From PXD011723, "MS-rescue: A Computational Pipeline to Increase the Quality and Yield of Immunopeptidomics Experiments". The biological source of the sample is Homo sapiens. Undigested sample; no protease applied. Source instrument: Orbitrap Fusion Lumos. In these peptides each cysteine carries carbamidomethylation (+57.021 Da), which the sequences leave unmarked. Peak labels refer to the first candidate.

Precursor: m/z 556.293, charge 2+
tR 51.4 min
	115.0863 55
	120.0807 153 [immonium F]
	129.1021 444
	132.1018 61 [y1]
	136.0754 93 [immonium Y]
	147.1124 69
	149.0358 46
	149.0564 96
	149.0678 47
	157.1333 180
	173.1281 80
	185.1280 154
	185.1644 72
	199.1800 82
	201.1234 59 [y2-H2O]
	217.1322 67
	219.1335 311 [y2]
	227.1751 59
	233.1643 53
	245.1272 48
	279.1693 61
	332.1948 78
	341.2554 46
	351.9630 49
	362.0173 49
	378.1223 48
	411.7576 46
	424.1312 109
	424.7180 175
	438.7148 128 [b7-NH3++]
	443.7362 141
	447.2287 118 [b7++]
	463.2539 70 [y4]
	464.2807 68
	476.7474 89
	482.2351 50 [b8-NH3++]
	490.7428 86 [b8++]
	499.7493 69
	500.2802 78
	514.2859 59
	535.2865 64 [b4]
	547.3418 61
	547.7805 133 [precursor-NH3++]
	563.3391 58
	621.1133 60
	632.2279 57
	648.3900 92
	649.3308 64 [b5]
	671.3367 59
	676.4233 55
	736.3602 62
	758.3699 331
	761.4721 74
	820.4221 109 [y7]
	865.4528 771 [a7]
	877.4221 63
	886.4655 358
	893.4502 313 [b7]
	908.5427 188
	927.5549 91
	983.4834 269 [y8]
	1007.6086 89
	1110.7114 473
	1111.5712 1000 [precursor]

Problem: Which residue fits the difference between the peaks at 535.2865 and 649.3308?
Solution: The residue mass of asparagine (N) is 114.0429, which matches the gap of 114.0443.

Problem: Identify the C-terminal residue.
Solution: Leucine or isoleucine [L/I].

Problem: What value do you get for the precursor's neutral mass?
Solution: 1110.571 Da. Working: subtract the proton mass 1.00728 from the m/z, then multiply by 2.

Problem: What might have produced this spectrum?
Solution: KYKDNPFSL
Probability correct: 99%